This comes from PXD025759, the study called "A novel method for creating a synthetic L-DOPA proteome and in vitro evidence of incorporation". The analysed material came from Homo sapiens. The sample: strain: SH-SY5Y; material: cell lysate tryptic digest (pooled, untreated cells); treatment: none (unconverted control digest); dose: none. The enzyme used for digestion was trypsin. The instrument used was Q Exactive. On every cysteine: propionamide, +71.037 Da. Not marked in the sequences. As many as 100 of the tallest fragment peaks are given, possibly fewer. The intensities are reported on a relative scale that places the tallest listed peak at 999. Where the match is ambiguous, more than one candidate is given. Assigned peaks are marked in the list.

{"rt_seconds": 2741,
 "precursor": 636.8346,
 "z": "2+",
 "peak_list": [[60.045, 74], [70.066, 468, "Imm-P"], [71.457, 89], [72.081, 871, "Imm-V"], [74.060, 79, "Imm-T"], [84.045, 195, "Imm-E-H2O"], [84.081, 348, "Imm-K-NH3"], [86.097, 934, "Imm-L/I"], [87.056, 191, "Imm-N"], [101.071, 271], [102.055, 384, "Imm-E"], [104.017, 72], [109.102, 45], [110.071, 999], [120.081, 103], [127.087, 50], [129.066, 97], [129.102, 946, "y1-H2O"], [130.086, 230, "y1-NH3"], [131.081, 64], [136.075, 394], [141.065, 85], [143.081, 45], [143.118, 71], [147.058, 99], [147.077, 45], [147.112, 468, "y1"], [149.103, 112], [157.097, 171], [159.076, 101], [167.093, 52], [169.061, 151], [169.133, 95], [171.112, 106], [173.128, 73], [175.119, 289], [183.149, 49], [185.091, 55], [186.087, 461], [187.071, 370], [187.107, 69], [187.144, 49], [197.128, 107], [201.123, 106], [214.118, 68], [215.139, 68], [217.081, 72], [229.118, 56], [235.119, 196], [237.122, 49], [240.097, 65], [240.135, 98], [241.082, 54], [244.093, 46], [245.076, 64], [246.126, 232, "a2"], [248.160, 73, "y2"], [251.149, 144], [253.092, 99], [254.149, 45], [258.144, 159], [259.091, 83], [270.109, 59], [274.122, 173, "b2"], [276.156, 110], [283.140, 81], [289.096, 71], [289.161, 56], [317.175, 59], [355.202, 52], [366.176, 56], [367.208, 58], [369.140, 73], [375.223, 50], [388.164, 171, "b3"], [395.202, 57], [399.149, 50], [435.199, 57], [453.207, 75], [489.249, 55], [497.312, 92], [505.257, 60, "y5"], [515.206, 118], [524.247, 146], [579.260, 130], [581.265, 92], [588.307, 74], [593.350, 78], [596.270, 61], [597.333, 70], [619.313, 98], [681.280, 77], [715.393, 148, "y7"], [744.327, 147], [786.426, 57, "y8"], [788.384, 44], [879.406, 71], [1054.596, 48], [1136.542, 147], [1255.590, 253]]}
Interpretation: VCNVAPIAGETK
Probability correct: 0.99
Mods: only the fixed ones
Chemical formula: C54H93N15O18S
Mass error: +0.2 ppm
Protein match: Nucleolar GTP-binding protein 2 (GNL2, Q13823)
Position in protein: 335-346